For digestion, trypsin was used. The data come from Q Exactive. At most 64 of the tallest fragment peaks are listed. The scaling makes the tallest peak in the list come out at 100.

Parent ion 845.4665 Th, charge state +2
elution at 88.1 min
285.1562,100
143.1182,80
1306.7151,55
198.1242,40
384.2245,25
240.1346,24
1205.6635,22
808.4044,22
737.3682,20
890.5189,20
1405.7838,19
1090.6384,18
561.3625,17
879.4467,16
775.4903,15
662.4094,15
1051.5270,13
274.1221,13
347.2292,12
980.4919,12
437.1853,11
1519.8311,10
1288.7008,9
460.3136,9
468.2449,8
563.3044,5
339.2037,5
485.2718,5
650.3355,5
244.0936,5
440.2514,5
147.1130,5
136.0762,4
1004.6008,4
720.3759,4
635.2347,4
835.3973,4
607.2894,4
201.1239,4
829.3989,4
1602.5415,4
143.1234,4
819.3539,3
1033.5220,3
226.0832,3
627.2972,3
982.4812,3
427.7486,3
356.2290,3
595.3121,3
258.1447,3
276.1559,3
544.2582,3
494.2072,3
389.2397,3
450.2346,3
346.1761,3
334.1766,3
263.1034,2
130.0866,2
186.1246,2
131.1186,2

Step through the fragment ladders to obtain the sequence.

The 2+ precursor at m/z 845.4665 corresponds to a neutral mass of 1688.918 Da.

Take water plus a proton (19.018) as the start and read the y series from the C-terminus:
y1 147.1130: +128.0952 = K
y3 347.2292: +200.1162 = possibly L/I + S, or T + V (order not shown)
y4 460.3136: +113.0844 = L/I
y5 561.3625: +101.0489 = T
y6 662.4094: +101.0469 = T
y7 775.4903: +113.0809 = L/I
y8 890.5189: +115.0286 = D
y10 1090.6384: +200.1195 = possibly L/I + S, or T + V (order not shown)
y11 1205.6635: +115.0251 = D
y12 1306.7151: +101.0516 = T
y13 1405.7838: +99.0687 = V
y14 1519.8311: +114.0473 = N
MH+ exceeds the last y ion by 170.09, corresponding to L/I with the terminal +57.02

The b ions, taken from the N-terminus, build up from a proton (1.007):
b2 285.1562: +284.1489 = possibly Q + R (order not shown)
b3 384.2245: +99.0683 = V
b4 485.2718: +101.0473 = T

Result: (+57.02)-LNVTD[gap 200.1195]DLTTL[gap 200.1162]K, incomplete where a mass is shown. L stands for leucine or isoleucine, which have the same mass.

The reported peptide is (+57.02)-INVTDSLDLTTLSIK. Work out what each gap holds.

200.1195 = SL (calculated 200.116)
200.1162 = SI (calculated 200.116)
The peptide's calculated mass is 1688.920 Da.

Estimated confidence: 0.85
Peak identities:
  147.11 y1
  347.23 y3
  460.31 y4
  561.36 y5
  662.41 y6
  775.49 y7
  890.52 y8
  1090.64 y10
  1205.66 y11
  1306.72 y12
  1405.78 y13
  1519.83 y14
  285.16 b2
  384.22 b3
  485.27 b4
  130.09 y1-NH3
  1288.70 y12-H2O
  468.24 b4-NH3
  143.12 a1
  356.23 a3
  201.12 internal VT